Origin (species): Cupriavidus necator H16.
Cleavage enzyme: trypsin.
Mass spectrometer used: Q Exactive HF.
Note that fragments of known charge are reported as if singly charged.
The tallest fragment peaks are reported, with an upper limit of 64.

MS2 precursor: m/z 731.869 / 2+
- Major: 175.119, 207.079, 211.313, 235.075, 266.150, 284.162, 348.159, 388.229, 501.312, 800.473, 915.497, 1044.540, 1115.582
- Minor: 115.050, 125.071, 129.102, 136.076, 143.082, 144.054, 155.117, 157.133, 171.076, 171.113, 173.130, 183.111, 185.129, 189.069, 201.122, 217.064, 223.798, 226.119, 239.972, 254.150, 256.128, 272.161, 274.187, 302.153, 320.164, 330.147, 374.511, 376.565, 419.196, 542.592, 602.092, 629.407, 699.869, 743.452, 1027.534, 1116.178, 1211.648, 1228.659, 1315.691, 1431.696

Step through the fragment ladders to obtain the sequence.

The precursor ion (m/z 731.869, charge 2+) has a neutral mass of 1461.723 Da.

y series, reading in from the C-terminus, initial value water plus a proton (19.018):
y1 175.119: +156.101 = R
y2 274.187: +99.068 = V
y3 388.229: +114.042 = N
y4 501.312: +113.083 = L/I
y5 629.407: +128.095 = K
y6 743.452: +114.045 = N
y7 800.473: +57.021 = G
y8 915.497: +115.024 = D
y9 1044.540: +129.043 = E
y10 1115.582: +71.042 = A
y11 1228.659: +113.077 = L/I
y12 1315.691: +87.032 = S
MH+ exceeds the last y ion by 147.04, corresponding to M(+15.99)

b ladder (N-terminus first), start = proton (1.007):
b2 235.075: +234.068 = possibly M(+15.99) + S
b3 348.159: +113.084 = L/I
b4 419.196: +71.037 = A

For the matched peptide, M[+15.9949]SLAEDGNKLNVR, the calculated mass is 1461.725 Da. The mass differences alone cannot distinguish L from I.

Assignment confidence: 99%
Fragment assignments: 157.13 internal LA-CO | 171.08 b(2)-CH4SO | 173.13 internal SL-CO | 175.12 y(1) | 183.11 internal SL-H2O | 185.13 internal LA | 201.12 internal SL | 207.08 a(2) | 217.06 b(2)-H2O | 235.08 b(2) | 254.15 internal SLA-H2O | 272.16 internal SLA | 274.19 y(2) | 284.16 b(3)-CH4SO | 320.16 a(3) | 330.15 b(3)-H2O | 348.16 b(3) | 388.23 y(3) | 419.20 b(4) | 501.31 y(4) | 629.41 y(5) | 699.87 precursor-CH4SO^2+ | 743.45 y(6) | 800.47 y(7) | 915.50 y(8) | 1044.54 y(9) | 1115.58 y(10) | 1211.65 y(11)-NH3 | 1228.66 y(11) | 1315.69 y(12)